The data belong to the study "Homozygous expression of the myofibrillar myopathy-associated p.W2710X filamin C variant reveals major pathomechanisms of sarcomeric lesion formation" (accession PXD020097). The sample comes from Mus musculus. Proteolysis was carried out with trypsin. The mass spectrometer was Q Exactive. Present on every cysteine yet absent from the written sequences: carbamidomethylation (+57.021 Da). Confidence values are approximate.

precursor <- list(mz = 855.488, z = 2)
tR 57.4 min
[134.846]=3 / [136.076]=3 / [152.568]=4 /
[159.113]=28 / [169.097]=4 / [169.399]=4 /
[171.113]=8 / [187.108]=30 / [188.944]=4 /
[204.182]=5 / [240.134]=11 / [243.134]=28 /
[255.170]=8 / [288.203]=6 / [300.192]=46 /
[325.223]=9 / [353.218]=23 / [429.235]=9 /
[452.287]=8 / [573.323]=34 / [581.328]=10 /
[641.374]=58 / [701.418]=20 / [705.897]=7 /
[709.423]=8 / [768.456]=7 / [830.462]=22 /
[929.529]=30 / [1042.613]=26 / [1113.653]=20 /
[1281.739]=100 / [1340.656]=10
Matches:
- SVLEPAAIVEKPESIK [99%]
Modifications: none; Formula: C77H132N18O25; Explained intensity: 87%; Backbone bonds with an ion: 9 of 15; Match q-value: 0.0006; Protein match: Titin (Ttn, A2ASS6); Protein positions: 8469-8484; Observed mass: 1708.961 Da; Specificity: one end was not made by the enzyme
Ion assignments: 573.323 y5, 701.418 y6, 830.462 y7, 929.529 y8, 1042.613 y9, 1113.653 y10, 1281.739 y12, 641.374 y12^2, 705.897 y13^2, 187.108 b2, 300.192 b3, 429.235 b4, 169.097 b2-H2O, 159.113 a2, 240.134 internal-PAA, 243.134 internal-LE, 353.218 internal-PAAI, 452.287 internal-PAAIV, 581.328 internal-PAAIVE